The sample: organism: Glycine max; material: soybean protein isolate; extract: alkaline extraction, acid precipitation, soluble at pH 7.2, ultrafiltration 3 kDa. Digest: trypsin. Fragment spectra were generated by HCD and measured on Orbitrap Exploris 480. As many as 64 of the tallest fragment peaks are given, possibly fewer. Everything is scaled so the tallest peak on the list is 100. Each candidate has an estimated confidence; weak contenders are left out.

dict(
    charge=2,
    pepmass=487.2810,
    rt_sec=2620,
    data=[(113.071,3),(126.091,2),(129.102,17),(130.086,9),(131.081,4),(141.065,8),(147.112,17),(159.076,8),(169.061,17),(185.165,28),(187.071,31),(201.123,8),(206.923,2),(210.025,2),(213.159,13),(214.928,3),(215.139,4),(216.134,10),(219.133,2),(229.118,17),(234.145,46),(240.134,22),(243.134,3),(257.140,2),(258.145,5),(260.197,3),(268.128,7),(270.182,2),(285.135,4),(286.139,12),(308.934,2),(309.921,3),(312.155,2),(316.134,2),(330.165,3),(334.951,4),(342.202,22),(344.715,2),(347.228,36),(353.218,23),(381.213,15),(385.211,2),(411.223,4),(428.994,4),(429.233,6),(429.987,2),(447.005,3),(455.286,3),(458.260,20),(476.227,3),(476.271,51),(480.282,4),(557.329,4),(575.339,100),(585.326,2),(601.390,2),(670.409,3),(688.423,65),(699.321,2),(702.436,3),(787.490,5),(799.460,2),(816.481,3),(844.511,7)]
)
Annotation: 575.339 = y5, 688.423 = y6, 476.271 = y4, 234.145 = y2, 347.228 = y3, 187.071 = b2, 185.165 = int. VI-CO, 342.202 = int. IVE, 458.260 = y4-H2O, 129.102 = y1-H2O, 147.112 = y1, 169.061 = b2-H2O, 229.118 = int. VE, 381.213 = b4-H2O, 213.159 = int. VI, 286.139 = b3, 216.134 = y2-H2O, 130.086 = y1-NH3, 201.123 = int. LS, 159.076 = a2, 844.511 = y8, 268.128 = b3-H2O, 429.233 = int. VELS, 787.490 = y7, 258.145 = a3, 557.329 = y5-H2O, 215.139 = int. EL-CO, 480.282 = b5-H2O, 243.134 = int. EL, 455.286 = int. IVEL, 330.165 = int. ELS, 670.409 = y6-H2O, 270.182 = int. GVI, 312.155 = int. ELS-H2O, 344.715 = y6++
Candidates, best first:
  EGVIVELSK (possible, 50%)
  EGVIVEISK (possible, 50%)